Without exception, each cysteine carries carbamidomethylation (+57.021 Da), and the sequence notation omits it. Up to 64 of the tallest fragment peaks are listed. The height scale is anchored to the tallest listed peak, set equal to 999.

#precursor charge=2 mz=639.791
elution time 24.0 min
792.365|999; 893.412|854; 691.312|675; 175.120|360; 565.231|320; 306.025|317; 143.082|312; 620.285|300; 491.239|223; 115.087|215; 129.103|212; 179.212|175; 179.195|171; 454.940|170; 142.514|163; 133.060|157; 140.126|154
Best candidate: AADQTTAEQGMR - 0.99
Formula: C49H83N17O21S
Explained intensity: 68%
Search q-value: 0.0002
Fragment ions:
792.365|999 = y7; 893.412|854 = y8; 691.312|675 = y6; 175.120|360 = y1; 565.231|320 = ?; 306.025|317 = ?; 143.082|312 = b2; 620.285|300 = y5; 491.239|223 = y4; 115.087|215 = a2; 129.103|212 = ?; 179.212|175 = ?; 179.195|171 = ?; 454.940|170 = ?; 142.514|163 = ?; 133.060|157 = ?; 140.126|154 = ?

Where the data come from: The analysed material came from Homo sapiens. Experimental condition: run type: fraction series; material: kidney cortex biopsy, pooled; fraction: gel slice 08. Protein digestion was performed with trypsin. Instrument = Q Exactive HF.